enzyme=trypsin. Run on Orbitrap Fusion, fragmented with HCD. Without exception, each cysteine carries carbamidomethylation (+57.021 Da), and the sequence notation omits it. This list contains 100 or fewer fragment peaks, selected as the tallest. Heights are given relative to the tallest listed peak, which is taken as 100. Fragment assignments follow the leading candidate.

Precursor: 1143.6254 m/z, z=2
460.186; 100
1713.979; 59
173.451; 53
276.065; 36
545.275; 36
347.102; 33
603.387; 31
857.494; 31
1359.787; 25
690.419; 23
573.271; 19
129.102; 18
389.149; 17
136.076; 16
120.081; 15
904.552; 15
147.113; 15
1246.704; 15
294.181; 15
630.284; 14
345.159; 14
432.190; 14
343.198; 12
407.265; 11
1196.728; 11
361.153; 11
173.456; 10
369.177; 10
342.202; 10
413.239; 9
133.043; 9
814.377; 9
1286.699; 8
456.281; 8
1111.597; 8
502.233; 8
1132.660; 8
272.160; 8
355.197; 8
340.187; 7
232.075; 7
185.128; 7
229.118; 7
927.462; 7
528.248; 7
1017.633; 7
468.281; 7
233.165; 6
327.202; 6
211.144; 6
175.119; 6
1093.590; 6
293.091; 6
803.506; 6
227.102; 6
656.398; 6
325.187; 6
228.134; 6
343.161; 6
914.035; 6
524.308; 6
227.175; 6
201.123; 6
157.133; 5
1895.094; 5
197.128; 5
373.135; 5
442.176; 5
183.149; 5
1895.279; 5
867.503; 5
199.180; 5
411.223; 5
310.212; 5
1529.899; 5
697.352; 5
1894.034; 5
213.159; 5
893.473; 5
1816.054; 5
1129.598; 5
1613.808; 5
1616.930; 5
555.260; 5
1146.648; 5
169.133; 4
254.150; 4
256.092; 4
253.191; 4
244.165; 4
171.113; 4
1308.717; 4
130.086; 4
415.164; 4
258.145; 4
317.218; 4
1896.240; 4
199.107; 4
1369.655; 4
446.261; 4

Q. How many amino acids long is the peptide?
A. Peptide length = 21 residues.

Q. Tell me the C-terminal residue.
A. Lysine, K.

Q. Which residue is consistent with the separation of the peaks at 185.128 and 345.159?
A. Taking the difference yields 160.031, in agreement with cysteine (C) with carbamidomethylation, residue mass 160.031.

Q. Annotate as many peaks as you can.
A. 147.113 (y1+), 294.181 (y2+), 407.265 (y3+), 603.387 (y5+), 690.419 (y6+), 803.506 (y7+), 904.552 (y8+), 1017.633 (y9+), 1132.660 (y10+), 1246.704 (y11+), 1359.787 (y12+), 1529.899 (y14+), 1616.930 (y15+), 1713.979 (y16+), 857.494 (y16++), 914.035 (y17++), 185.128 (b2+), 345.159 (b3+), 460.186 (b4+), 573.271 (b5+), 814.377 (b8+), 927.462 (b9+), 129.102 (y1-H2O+), 130.086 (y1-NH3+), 442.176 (b4-H2O+), 555.260 (b5-H2O+), 157.133 (a2+), 432.190 (a4+), 545.275 (a5+), 169.133 (int. PV-CO), 171.113 (int. GI), 183.149 (int. IP-CO), 197.128 (int. PV), 199.180 (int. IL-CO), 201.123 (int. LS), 211.144 (int. IP), 213.159 (int. VI), 227.175 (int. IL), 228.134 (int. LN), 229.118 (int. DI), 232.075 (int. AC), 258.145 (int. SGI), 276.065 (int. CD), 310.212 (int. PVI), 343.161 (int. LND), 347.102 (int. ACD), 355.197 (int. IPSG), 389.149 (int. CDI), 468.281 (int. PSGIL), 120.081 (immonium F), 133.043 (immonium C(cam))

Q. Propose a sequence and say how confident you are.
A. {"IACDIPSGILNDLTLSPVIFK": "confident"}

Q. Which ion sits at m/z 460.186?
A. The signal at m/z 460.186 is annotated b4+: the first 4 residues (IACD), charge 1+.

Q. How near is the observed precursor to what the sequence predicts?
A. From the calculated m/z, 1143.6243, an error of +0.9 ppm follows.